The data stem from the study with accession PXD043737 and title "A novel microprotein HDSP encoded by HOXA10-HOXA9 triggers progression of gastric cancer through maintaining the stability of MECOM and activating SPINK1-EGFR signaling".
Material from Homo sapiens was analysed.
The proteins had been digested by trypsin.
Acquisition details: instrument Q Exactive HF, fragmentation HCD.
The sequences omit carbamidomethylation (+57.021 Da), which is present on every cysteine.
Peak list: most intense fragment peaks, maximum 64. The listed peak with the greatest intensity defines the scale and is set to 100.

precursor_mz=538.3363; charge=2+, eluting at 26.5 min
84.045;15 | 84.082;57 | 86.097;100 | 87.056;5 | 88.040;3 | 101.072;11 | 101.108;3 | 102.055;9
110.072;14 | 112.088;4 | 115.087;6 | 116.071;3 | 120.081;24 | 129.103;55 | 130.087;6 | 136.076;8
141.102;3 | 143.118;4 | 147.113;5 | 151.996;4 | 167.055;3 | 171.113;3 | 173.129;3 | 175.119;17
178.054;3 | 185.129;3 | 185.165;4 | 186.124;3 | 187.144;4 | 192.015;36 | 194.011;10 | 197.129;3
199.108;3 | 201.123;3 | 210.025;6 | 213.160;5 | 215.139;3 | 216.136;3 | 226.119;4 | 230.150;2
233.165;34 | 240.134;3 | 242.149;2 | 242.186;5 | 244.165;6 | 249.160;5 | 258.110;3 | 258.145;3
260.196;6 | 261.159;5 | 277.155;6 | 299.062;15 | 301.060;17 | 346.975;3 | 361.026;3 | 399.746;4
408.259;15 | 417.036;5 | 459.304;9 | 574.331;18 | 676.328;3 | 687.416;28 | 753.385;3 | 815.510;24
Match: FIKIDGKVR (fair); FLKIDGKVR (speculative)
Neutral mass: 1074.658 Da
Ions assigned (first sequence): imm(K-NH3) 84.082, imm(L/I) 86.097, imm(D) 88.040, imm(K) 101.108, imm(R-NH3) 112.088, imm(F) 120.081, y1 175.119, int GK 186.124, a2 233.165, int IK 242.186, b2 261.159, y7-NH3^2+ 399.746, y7^2+ 408.259, y4 459.304, y5 574.331, y6 687.416, y7 815.510